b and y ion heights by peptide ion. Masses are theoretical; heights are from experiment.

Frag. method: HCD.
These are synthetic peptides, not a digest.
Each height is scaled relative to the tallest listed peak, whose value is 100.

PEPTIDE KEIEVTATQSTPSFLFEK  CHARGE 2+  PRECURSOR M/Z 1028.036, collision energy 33
147.113 22 y1
258.145 43 b2
276.155 22 y2
371.229 27 b3
423.224 54 y3
500.271 24 b4
536.308 27 y4
599.340 49 b5
678.346 18 y12++
683.376 19 y5
700.388 17 b6
771.425 23 b7
867.461 100 y7
872.472 17 b8
968.509 26 y8
1000.531 21 b9
1055.541 36 y9
1183.599 17 y10
1188.611 19 b11
1284.647 38 y11
1285.663 31 b12
1355.684 32 y12
1456.732 42 y13
1555.800 8 y14

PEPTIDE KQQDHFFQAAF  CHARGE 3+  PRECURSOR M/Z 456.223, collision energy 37
166.086 100 y1
237.123 8 y2
319.156 23 b5++
385.219 3 b3
392.690 27 b6++
434.211 2 y7++
466.225 17 b7++
500.246 7 b4
530.254 13 b8++
565.773 2 b9++
637.305 40 b5
784.374 13 b6
931.442 14 b7

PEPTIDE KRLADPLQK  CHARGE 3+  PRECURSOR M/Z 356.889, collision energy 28
147.113 39 y1
235.166 6 b4++
243.158 61 y4++
275.171 30 y2
285.203 3 b2
292.679 58 b5++
341.206 17 b6++
388.255 28 y3
397.748 12 b7++
461.777 5 b8++
469.325 18 b4
470.782 5 y8++
485.308 100 y4
584.352 46 b5
600.335 5 y5
681.404 8 b6
794.488 16 b7

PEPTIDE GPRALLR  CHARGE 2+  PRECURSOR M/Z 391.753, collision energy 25
155.081 9 b2
175.119 86 y1
248.156 3 b5++
288.203 8 y2
311.183 11 b3
314.716 4 y5++
363.243 5 y6++
401.287 4 y3
472.324 44 y4
495.304 31 b5
608.388 100 b6

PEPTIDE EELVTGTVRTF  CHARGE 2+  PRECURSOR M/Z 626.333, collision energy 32
166.086 10 y1
259.092 44 b2
267.134 10 y2
372.177 19 b3
391.214 1 y7++
423.235 4 y3
471.245 1 b4
522.303 4 y4
623.351 6 y5
680.373 40 y6
781.420 100 y7
880.489 42 y8
985.531 3 b9
993.573 17 y9

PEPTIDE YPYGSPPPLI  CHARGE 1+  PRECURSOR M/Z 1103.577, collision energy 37
245.186 6 y2
261.123 15 b2
342.239 22 y3
439.292 100 y4
481.208 4 b4
536.344 29 y5

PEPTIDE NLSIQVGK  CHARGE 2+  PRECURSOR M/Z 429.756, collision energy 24
147.113 1 y1
204.134 9 y2
216.134 1 y4++
228.134 27 b2
272.676 1 y5++
303.203 10 y3
315.166 3 b3
316.192 1 y6++
372.734 4 y7++
428.250 3 b4
431.261 8 y4
544.345 15 y5
556.309 1 b5
631.377 100 y6
655.377 1 b6
712.399 1 b7
744.461 4 y7

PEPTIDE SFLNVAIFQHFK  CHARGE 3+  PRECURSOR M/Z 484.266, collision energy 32
147.113 9 y1
235.108 48 b2
294.181 21 y2
348.192 7 b3
353.687 8 y5++
410.229 8 y6++
431.240 38 y3
445.748 12 y7++
462.235 5 b4
495.282 12 y8++
552.303 13 y9++
559.299 17 y4
561.303 7 b5
608.846 13 y10++
632.340 3 b6
706.367 84 y5
819.451 64 y6
890.488 100 y7
892.493 4 b8
989.557 26 y8
1103.600 8 y9

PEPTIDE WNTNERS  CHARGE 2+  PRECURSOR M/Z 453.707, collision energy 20
106.050 1 y1
262.151 6 y2
301.130 34 b2
391.194 7 y3
401.186 5 b6++
402.177 6 b3
505.237 20 y4
606.284 100 y5
720.327 61 y6